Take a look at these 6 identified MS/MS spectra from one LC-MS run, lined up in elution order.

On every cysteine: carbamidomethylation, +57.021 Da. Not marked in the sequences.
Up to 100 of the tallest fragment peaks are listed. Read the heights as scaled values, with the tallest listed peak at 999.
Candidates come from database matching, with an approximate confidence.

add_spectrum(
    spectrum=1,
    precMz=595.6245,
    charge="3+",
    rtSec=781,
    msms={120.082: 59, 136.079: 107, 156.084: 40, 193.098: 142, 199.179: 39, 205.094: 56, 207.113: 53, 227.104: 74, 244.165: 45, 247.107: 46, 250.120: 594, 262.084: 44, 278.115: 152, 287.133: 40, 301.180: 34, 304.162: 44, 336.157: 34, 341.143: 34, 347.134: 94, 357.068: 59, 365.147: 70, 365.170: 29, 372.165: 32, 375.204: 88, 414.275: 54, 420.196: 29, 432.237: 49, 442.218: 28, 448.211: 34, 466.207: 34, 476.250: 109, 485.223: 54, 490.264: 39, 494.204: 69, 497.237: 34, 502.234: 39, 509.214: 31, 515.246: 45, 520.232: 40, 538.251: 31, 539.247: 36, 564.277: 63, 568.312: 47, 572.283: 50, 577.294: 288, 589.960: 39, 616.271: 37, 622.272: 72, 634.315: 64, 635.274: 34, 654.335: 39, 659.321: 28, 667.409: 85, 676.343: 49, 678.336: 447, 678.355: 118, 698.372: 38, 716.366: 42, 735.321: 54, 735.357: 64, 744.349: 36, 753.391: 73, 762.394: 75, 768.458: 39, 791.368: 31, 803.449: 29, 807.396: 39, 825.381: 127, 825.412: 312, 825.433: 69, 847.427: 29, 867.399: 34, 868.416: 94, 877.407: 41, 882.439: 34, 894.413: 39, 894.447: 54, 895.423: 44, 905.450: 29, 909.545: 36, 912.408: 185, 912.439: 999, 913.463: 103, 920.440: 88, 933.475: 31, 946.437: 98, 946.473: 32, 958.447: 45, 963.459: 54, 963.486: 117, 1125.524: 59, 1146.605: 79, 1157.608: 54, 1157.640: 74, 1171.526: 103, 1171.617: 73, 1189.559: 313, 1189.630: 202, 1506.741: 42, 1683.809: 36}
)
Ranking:
1. TCQTHPEYTGPVLGPK: good, 90%
Matched peaks: 136.079 = Y immonium, 667.409 = y7, 762.394 = y14^2+, 753.391 = y14-H2O^2+, 414.275 = y4, 1157.608 = y11, 244.165 = y2, 262.084 = b2, 1506.741 = y14-NH3, 589.960 = parent-NH3^3+, 768.458 = y8, 698.372 = y13^2+, 1683.809 = y15, 509.214 = b8^2+

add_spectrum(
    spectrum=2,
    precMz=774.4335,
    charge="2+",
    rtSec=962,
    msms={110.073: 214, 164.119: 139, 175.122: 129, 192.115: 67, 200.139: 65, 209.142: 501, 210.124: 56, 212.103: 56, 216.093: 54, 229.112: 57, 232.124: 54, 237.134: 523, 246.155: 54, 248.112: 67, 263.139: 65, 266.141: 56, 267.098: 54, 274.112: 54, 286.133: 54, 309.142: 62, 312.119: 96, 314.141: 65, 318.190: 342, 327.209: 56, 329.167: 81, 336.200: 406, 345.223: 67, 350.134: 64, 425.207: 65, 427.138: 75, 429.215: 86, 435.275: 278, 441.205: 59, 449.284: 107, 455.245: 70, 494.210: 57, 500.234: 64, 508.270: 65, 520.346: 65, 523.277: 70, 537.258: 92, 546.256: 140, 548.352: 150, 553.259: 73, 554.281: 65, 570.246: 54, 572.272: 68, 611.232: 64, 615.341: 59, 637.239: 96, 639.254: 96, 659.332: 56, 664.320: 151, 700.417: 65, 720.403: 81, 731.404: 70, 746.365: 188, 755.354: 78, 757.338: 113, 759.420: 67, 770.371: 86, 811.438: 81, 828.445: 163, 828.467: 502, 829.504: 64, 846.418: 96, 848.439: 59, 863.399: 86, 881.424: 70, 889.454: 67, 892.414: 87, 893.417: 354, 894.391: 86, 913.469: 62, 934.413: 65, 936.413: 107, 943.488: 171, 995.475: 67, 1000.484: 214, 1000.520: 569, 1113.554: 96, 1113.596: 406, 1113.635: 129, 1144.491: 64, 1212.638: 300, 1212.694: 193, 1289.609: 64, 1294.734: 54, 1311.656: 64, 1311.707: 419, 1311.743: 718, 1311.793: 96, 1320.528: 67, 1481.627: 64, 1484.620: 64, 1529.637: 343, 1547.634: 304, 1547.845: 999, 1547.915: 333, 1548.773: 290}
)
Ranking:
1. HVVVIGDGAGANIVAR: firm, 99%
Matched peaks: 1311.743 = y14, 1000.520 = y11, 237.134 = b2, 828.467 = y9, 209.142 = a2, 1113.596 = y12, 336.200 = b3, 318.190 = b3-H2O, 435.275 = b4, 110.073 = H immonium, 943.488 = y10, 548.352 = b5, 720.403 = b7, 811.438 = y9-NH3, 345.223 = y3, 759.420 = b8-H2O, 700.417 = y7, 1294.734 = y14-NH3, 246.155 = y2

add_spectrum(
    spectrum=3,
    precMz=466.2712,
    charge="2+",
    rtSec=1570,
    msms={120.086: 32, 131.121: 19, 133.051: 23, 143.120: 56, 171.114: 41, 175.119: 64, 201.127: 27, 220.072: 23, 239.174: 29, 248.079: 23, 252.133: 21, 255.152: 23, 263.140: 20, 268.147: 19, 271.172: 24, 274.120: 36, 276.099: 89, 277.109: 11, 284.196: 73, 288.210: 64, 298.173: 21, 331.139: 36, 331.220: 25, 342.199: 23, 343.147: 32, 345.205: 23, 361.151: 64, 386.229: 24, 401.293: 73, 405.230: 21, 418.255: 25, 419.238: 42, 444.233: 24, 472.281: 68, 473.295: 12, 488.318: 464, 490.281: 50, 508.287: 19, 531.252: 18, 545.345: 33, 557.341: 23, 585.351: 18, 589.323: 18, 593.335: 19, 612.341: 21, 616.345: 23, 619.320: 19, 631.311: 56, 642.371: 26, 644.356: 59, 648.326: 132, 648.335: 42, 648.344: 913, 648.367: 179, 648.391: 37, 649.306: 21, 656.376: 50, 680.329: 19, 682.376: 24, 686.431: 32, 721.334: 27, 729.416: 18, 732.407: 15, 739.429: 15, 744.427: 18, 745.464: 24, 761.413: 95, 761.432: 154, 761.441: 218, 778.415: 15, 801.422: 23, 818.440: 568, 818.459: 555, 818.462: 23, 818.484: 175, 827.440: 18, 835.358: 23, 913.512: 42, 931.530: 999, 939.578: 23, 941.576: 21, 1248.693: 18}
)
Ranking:
1. LGICSLIR: firm, 99%
Matched peaks: 648.344 = y5, 818.459 = y7, 488.318 = y4, 761.432 = y6, 401.293 = y3, 284.196 = b3, 175.119 = y1, 644.356 = b6, 143.120 = a2, 631.311 = y5-NH3, 171.114 = b2, 271.172 = y2-NH3, 444.233 = b4, 616.345 = a6, 801.422 = y7-NH3, 531.252 = b5, 739.429 = b7-H2O

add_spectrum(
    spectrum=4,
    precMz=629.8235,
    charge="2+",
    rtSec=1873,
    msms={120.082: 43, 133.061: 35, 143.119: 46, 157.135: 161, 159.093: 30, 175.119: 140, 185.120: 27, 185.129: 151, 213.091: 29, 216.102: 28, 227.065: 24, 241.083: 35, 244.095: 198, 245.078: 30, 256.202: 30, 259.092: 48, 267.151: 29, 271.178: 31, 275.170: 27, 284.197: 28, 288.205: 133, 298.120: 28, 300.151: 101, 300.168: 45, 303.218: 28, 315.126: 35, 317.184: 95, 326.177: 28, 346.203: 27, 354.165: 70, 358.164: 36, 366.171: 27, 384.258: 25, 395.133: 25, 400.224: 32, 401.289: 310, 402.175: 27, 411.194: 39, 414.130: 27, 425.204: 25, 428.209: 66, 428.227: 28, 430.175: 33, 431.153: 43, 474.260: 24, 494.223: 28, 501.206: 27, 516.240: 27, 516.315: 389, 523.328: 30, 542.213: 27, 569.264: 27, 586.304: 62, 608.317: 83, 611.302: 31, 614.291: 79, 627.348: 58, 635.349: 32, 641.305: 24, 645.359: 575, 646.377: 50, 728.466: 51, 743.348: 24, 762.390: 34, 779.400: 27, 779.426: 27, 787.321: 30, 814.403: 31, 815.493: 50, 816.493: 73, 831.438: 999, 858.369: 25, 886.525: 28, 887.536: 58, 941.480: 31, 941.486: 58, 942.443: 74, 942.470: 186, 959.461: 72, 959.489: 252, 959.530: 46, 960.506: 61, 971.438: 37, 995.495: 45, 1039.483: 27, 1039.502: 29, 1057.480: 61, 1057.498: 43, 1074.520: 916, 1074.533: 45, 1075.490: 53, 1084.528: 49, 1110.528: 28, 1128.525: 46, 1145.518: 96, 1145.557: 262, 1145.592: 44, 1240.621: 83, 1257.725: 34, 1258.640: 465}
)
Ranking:
1. LADQWEDLIR: firm, 99%
Matched peaks: 831.438 = y6, 1074.520 = y8, 645.359 = y5, 1258.640 = parent, 516.315 = y4, 401.289 = y3, 1145.557 = y9, 959.489 = y7, 244.095 = internal-DQ, 942.470 = y7-NH3, 157.135 = a2, 185.129 = b2, 175.119 = y1, 288.205 = y2, 300.151 = b3, 614.291 = b5, 428.209 = b4, 941.486 = y7-H2O, 627.348 = y5-H2O, 1084.528 = b9, 1128.525 = y9-NH3, 1057.498 = y8-NH3, 431.153 = internal-WED, 411.194 = b4-NH3, 971.438 = b8, 358.164 = internal-EDL, 430.175 = internal-DQW, 271.178 = y2-NH3, 814.403 = y6-NH3, 245.078 = internal-ED, 159.093 = W immonium, 501.206 = internal-ADQW, 384.258 = y3-NH3, 858.369 = b7, 227.065 = internal-ED-H2O, 743.348 = b6

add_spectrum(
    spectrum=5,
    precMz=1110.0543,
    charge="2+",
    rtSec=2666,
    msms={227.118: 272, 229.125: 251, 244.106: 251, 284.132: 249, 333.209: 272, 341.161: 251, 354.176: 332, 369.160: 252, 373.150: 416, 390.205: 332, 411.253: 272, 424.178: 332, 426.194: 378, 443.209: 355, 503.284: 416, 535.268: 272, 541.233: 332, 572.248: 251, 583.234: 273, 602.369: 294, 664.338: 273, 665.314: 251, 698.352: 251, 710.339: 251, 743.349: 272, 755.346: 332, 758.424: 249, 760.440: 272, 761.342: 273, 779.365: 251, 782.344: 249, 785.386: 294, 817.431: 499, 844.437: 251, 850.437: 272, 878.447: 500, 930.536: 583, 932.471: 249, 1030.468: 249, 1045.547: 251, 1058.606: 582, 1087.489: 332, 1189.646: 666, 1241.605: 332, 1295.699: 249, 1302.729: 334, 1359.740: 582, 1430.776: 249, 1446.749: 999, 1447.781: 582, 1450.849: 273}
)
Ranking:
1. EATWADVSGIMQLGGTVIGSAR: firm, 98%
Matched peaks: 1446.749 = y15, 1189.646 = y12, 930.536 = y10, 1058.606 = y11, 1359.740 = y14, 373.150 = internal-WAD, 503.284 = y5, 1302.729 = y13, 390.205 = y4, 541.233 = b5-H2O, 755.346 = b7-H2O, 602.369 = y6, 760.440 = y8, 229.125 = y2-NH3, 1045.547 = y21^2+, 1030.468 = b10

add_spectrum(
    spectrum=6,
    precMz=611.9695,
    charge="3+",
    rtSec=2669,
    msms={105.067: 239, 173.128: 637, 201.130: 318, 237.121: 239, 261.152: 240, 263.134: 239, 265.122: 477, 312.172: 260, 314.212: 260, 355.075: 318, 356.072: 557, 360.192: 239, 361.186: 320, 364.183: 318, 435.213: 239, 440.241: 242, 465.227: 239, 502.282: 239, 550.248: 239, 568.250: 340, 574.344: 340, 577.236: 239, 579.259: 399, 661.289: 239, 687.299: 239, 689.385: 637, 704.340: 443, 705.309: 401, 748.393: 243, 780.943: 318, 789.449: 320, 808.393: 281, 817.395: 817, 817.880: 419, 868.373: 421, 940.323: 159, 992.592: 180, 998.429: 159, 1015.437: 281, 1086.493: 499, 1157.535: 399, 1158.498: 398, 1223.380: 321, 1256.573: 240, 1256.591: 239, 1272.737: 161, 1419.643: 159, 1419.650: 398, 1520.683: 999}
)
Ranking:
1. SIITYVAAFYHCFNK: firm, 99%
Matched peaks: 1520.683 = y12, 817.395 = y13^2+, 173.128 = a2, 1086.493 = y8, 868.373 = y6, 705.309 = y5, 579.259 = y9^2+, 1157.535 = y9, 1419.650 = y11, 568.250 = y4, 364.183 = internal-TYV, 808.393 = y13-H2O^2+, 1015.437 = y7, 314.212 = b3, 261.152 = y2, 1256.591 = y10, 998.429 = y7-NH3

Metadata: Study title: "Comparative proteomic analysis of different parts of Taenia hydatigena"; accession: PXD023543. The sample was prepared from Taenia hydatigena. The study compares the proteomes of two parts of the larval cyst (Cysticercus tenuicollis) of the canine tapeworm Taenia hydatigena: the scolex (CS) and the cyst without the scolex (CWS). The cysts were collected from the mesentery of slaughtered sheep and profiled by label-free LC-MS/MS, with selected proteins validated by Western blotting. Cyst parts ground in liquid nitrogen with protease inhibitors, centrifuged, filtered; SDS-PAGE, gel bands in-gel digested; nanoLC-MS/MS on LTQ Orbitrap Velos, DDA top 8, HCD; Mascot search against Taenia solium database, iBAQ label-free quantification. The digest was prepared with trypsin.